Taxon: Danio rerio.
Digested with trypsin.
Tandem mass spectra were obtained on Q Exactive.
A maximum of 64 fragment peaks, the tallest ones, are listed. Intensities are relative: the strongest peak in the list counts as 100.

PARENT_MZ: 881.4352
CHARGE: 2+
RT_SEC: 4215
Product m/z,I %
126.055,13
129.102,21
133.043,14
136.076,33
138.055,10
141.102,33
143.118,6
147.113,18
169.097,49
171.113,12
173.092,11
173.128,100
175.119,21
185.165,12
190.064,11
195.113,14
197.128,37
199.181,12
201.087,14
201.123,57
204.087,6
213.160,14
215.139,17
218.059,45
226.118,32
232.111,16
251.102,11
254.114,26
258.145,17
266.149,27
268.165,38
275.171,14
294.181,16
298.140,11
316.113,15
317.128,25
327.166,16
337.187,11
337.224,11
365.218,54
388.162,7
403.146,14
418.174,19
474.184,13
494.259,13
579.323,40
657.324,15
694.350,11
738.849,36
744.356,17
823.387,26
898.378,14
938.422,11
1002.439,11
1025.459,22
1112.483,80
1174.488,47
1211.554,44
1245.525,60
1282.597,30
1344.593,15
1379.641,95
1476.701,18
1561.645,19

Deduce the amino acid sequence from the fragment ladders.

The precursor at m/z 881.4352 with charge 2+ has a neutral mass of 1760.856 Da.

From a start of water plus a proton (19.018), the y ions read from the C-terminal end:
y1 175.119: +156.101 = R
y? 579.323: +404.204 = a gap that this step does not resolve
y? 694.350: +115.027 = D
y? 823.387: +129.037 = E
y? 938.422: +115.035 = D
y? 1025.459: +87.037 = S
y? 1112.483: +87.024 = S
y? 1211.554: +99.071 = V
y? 1282.597: +71.043 = A
y? 1379.641: +97.044 = P
y? 1476.701: +97.060 = P
Interval from the last y ion to the full peptide (MH+): 285.16 = possibly E + R, or V + W

From these steps alone: [285.16 Da]PPAVSSDED[404.204 Da]R.

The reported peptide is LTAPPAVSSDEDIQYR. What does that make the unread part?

- LTA: calculated 285.169, observed 285.16
- IQY: calculated 404.206, observed 404.204
Its calculated mass is 1760.858 Da, and the precursor gives 1760.856.

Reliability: 0.99
Labelled peaks:
136.08: immonium Y
175.12: y1
197.13: b2-H2O
215.14: b2
258.15: int. AVS
266.15: int. APP
268.17: b3-H2O
337.19: int. APPA
365.22: b4-H2O
579.32: y4
694.35: y5
738.85: y13++
823.39: y6
938.42: y7
1025.46: y8
1112.48: y9
1211.55: y10
1282.60: y11
1379.64: y12
1476.70: y13